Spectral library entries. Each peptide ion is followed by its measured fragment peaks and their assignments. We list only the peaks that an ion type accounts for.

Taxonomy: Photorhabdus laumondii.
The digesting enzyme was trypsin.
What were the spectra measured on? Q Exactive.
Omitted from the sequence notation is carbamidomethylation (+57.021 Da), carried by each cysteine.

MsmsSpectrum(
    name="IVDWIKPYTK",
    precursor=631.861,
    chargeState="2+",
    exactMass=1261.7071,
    mz=np.array([129.103, 130.087, 136.076, 147.113, 159.092, 185.165, 213.160, 230.150, 242.186, 248.161, 261.124, 274.119, 302.114, 328.187, 362.171, 401.183, 411.227, 415.198, 468.272, 486.272, 490.266, 508.278, 514.267, 525.785, 575.319, 618.362, 636.373, 749.456, 935.535, 1032.555, 1050.563]),
    intensity=np.array([2832, 867, 515, 1696, 1697, 10000, 3267, 319, 488, 1251, 322, 1006, 2634, 2252, 521, 660, 518, 1000, 1043, 1105, 887, 6362, 1414, 2703, 2245, 586, 3013, 2440, 1791, 438, 5791]),
    label=["y1-H2O", "y1-NH3", "Y immonium", "y1", "W immonium", "a2", "b2", "y2-H2O", "internal IK", "y2", "internal PY", "internal DW-CO", "internal DW", "b3", "internal PYT", "internal VDW", "y3", "internal DWI", "y7^2", "a4", "y4-H2O", "y4", "b4", "y8^2", "y9^2", "y5-H2O", "y5", "y6", "y7", "y8-H2O", "y8"]
)
Certainty: 99%

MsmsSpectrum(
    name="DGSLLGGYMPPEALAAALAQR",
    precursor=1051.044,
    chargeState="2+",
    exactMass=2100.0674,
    mz=np.array([240.134, 242.077, 258.145, 260.088, 345.178, 355.162, 373.172, 374.219, 458.261, 468.247, 486.258, 487.306, 525.268, 558.337, 582.290, 600.300, 604.348, 629.376, 735.369, 745.354, 763.366, 813.497, 876.395, 884.534, 894.407, 1110.630, 1190.662, 1207.682, 1338.723, 1501.786, 1558.808, 1615.832, 1728.916]),
    intensity=np.array([262, 377, 244, 916, 232, 1011, 790, 425, 276, 257, 430, 270, 259, 352, 354, 345, 1886, 361, 409, 881, 784, 281, 520, 405, 434, 820, 240, 10000, 2192, 588, 768, 1987, 300]),
    label=["internal GSL-H2O", "b3-H2O", "internal GSL", "b3", "a4", "b4-H2O", "b4", "y3", "a5", "b5-H2O", "b5", "y4", "b6-H2O", "y5", "b7-H2O", "b7", "y12^2", "y6", "a8", "b8-H2O", "b8", "y8", "b9-H2O", "y9", "b9", "y11", "y12-NH3", "y12", "y13", "y14", "y15", "y16", "y17"]
)
Certainty: 99%